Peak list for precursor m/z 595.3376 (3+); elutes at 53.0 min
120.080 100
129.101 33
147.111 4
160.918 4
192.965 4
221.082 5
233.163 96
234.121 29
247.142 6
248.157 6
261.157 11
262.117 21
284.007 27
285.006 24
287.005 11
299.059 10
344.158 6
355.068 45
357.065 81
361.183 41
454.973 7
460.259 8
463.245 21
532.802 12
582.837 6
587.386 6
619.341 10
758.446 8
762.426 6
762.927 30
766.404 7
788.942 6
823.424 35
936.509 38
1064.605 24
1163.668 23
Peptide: FINFVVKLGFGVSQTK [high]
Mods: none
Formula: C86H134N20O21
Theoretical neutral mass: 1783.0032 Da
Error: -6.9 ppm
Species: Homo sapiens
Measured neutral mass: 1782.991 Da
Order not shown by the fragments: F1-I2, N3-V5, G11-V12, S13-Q14
Marked peaks: imm F (120.080) | y1-H2O+ (129.101) | y1+ (147.111) | a2+ (233.163) | internal NF-CO (234.121) | internal FV (247.142) | y2+ (248.157) | b2+ (261.157) | internal NF (262.117) | internal NFV (361.183) | y4+ (463.245) | y10++ (532.802) | y6+ (619.341) | y14++ (762.426) | y7+ (766.404) | y8+ (823.424) | y9+ (936.509) | y10+ (1064.605) | y11+ (1163.668)

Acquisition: Species sampled: Homo sapiens. The proteins had been digested by trypsin. Frag. method: HCD.